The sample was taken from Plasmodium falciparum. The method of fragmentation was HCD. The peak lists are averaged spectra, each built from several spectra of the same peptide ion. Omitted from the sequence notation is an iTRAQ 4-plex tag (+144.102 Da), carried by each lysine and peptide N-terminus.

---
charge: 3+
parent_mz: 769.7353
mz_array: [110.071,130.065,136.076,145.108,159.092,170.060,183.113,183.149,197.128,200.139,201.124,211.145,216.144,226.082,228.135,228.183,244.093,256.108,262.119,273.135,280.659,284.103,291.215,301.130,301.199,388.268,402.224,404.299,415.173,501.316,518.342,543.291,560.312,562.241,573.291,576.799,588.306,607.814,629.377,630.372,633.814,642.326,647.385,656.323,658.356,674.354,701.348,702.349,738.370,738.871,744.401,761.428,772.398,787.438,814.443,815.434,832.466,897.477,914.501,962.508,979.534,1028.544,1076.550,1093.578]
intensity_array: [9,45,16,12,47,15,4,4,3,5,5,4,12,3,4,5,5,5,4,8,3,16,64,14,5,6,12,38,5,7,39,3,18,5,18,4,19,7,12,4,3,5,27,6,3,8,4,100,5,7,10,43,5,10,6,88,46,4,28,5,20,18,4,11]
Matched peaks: 145.108 -> tag ion; 159.092 -> Imm-W; 200.139 -> internal NL-CO; 216.144 -> b1; 226.082 -> internal NE-H2O; 228.135 -> internal NL; 244.093 -> internal NE; 262.119 -> internal NF; 273.135 -> internal WN-CO; 291.215 -> y1; 301.130 -> internal WN; 402.224 -> b2; 404.299 -> y2; 415.173 -> internal NWN; 501.316 -> y3-NH3; 518.342 -> y3; 560.312 -> a3; 562.241 -> internal NWNF; 588.306 -> b3; 629.377 -> y4-H2O; 630.372 -> y4-H2O 13C; 647.385 -> y4; 674.354 -> a4; 702.349 -> b4; 738.370 -> y11-NH3²⁺; 738.871 -> y11-NH3²⁺ 13C; 744.401 -> y5-NH3; 761.428 -> y5; 787.438 -> a5; 815.434 -> b5; 832.466 -> y6; 897.477 -> b6-NH3; 914.501 -> b6; 962.508 -> y7-NH3; 979.534 -> y7; 1028.544 -> b7; 1076.550 -> y8-NH3; 1093.578 -> y8
Rank 1: AWWNLVNWNFANENLK, probability 0.99
Modified residues: only the fixed ones
Calculated monoisotopic mass: 2306.1840 Da
Protein: Superoxide dismutase [Fe] (SODB, Q8IAY6)
Organism: Plasmodium falciparum
Residues whose order the peaks leave open: none